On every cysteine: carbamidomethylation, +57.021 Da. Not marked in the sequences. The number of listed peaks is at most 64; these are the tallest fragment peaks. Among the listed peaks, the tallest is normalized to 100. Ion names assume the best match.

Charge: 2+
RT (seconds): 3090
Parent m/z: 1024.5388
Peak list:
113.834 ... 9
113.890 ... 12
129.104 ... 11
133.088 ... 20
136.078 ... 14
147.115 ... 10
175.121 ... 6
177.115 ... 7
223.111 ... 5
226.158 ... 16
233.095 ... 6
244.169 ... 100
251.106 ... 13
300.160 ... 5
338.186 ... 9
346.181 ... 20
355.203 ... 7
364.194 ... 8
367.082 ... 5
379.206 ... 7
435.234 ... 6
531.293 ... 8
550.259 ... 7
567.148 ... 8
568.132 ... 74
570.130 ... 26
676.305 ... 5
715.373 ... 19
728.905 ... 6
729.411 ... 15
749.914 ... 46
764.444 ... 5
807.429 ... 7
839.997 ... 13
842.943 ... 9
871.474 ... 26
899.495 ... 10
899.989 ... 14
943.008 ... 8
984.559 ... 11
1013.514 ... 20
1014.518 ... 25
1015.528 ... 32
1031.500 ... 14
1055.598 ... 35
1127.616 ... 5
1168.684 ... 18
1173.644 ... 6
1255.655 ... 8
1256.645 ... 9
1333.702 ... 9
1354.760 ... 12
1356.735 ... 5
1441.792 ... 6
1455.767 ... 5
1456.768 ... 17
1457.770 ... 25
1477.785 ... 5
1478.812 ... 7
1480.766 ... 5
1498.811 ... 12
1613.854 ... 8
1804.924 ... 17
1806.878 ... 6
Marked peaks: 244.169 (y2+); 749.914 (y14++); 1055.598 (y10+); 1015.528 (precursor-H2O++); 871.474 (y8+); 346.181 (b3-H2O+); 715.373 (y7+); 1168.684 (y11+); 1804.924 (b17+); 226.158 (y2-H2O+); 899.989 (y17++ 13C); 136.078 (imm. Y); 251.106 (b2+); 1354.760 (y12+); 1498.811 (y14+); 129.104 (y1-H2O+); 984.559 (y9+); 899.495 (y17++); 147.115 (y1+); 842.943 (y16++); 1333.702 (b12+); 1613.854 (y15+); 364.194 (b3+); 943.008 (y18++); 550.259 (b5+); 355.203 (y3-H2O+); 807.429 (y15++); 1441.792 (y13+); 435.234 (b4+); 233.095 (b2-H2O+); 223.111 (a2+); 300.160 (int(LAD)); 676.305 (b7-H2O+)
Peptide: YSLADGSWIAIRPSGTEPK 99%
Chemical formula: C92H142N24O29
Calculated mass: 2047.0375 Da
Explained intensity: 58%
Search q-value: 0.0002
Measured neutral mass: 2047.063 Da
Order taken from the database: P13-E17

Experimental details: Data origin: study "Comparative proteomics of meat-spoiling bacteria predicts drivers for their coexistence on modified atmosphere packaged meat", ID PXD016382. Sample details: material: bacterial cells; medium: meat simulation medium; time: exponential growth phase. The sample was digested using trypsin. The fragmentation method was HCD, and the measurements were made on Q Exactive HF-X.